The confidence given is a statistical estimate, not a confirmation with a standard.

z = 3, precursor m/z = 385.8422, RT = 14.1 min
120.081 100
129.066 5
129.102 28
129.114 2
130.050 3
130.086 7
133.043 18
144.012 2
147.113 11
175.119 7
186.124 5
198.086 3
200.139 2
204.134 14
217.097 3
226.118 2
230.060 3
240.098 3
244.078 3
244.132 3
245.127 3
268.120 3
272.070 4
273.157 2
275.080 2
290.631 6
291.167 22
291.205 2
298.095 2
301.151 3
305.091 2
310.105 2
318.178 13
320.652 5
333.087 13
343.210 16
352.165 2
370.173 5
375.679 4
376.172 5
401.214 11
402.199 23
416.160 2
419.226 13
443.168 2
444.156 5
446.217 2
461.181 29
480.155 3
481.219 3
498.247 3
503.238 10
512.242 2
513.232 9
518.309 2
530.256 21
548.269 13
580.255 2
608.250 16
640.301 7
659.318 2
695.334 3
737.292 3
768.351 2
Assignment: C(cam)NLQHC(cam)PAR
Confidence: 90%
Formula: C45H74N18O14S2
Theoretical neutral mass: 1154.5073 Da
Precursor error: -2.2 ppm
Protein match: A disintegrin and metalloproteinase with thrombospondin motifs 13 (adamts13, A0A8C4IU10)
Organism: Dicentrarchus labrax
Neutral mass: 1154.505 Da
Annotated peaks:
ion	m/z
Imm-R	129.11
a1	133.04
y1	175.12
b2	275.08
y5 2+	320.65
y3	343.21
y6-NH3 2+	376.17
y8 2+	498.25
y4	503.24
y5	640.30
y6	768.35

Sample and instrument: Source organism: Dicentrarchus labrax. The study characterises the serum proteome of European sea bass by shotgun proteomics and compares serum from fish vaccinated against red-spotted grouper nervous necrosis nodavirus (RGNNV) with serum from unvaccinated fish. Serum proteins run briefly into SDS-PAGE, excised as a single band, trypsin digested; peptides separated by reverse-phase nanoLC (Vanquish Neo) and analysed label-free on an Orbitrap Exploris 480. Digestion was done with trypsin. Acquisition instrument: Orbitrap Exploris 480.